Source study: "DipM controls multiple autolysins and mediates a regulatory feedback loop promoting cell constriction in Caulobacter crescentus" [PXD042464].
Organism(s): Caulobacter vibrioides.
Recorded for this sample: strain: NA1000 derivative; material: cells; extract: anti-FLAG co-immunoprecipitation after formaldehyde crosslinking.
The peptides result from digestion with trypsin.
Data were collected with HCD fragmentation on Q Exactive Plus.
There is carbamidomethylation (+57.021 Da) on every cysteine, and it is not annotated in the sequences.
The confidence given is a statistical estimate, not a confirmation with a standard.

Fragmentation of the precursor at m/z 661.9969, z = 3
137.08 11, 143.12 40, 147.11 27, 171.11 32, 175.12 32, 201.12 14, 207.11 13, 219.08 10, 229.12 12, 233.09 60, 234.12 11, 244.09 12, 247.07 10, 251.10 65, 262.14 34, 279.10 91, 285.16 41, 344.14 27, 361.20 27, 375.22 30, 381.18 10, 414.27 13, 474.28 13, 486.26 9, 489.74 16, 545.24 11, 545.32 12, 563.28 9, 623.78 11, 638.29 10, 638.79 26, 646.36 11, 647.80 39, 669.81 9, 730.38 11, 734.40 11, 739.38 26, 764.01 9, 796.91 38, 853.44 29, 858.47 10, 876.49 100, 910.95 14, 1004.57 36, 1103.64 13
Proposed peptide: YDLDMNEVKPYLQLDK
Assignment confidence: almost certain, 99%
Alternatives: none found
Chemical formula: C89H138N20O29S | Monoisotopic mass: 1982.9659 Da | Protein match: Peptidyl-dipeptidase DCP (CCNA_03816, A0A0H3CG38) | Protein's organism: Caulobacter vibrioides | Neutral mass: 1982.969 Da | Residues the ladder does not order: M5-E7, P10-Q13
Matched peaks: y1 147.11, int DL-CO 201.12, int DM-CO 219.08, int DL 229.12, int NE 244.09, int DM 247.07, a2 251.10, y2 262.14, b2 279.10, int DLD 344.14, y3 375.22, y4-NH3 486.26, y12-H2O 2+ 730.38, y12 2+ 739.38, y13 2+ 796.91, y14 2+ 853.44, y7-H2O 858.47, y7 876.49, y15 2+ 910.95, y8 1004.57, y9 1103.64